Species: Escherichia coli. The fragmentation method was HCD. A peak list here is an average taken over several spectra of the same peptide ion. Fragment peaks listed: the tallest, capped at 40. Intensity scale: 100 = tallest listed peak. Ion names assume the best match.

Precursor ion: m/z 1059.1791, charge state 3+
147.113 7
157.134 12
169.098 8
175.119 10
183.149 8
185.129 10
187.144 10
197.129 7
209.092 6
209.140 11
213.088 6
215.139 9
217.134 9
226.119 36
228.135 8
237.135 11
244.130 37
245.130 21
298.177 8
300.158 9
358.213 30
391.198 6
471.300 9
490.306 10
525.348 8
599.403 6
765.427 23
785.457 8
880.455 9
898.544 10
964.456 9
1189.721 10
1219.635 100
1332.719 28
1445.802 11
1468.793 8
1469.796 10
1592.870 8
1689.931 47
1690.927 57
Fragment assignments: 147.113 y1, 237.135 b2, 209.140 a2
Candidates:
- HVYVEN(deam)TPLPAISDMSIGHAMEFFNNLK (prob. 30%)
- HVYVENTPLPAISDMSIGHAMEFFN(deam)NLK (prob. 15%)
- HVYVENTPLPAISDMSIGHAMEFFNN(deam)LK (prob. 10%)
Localization is not certain.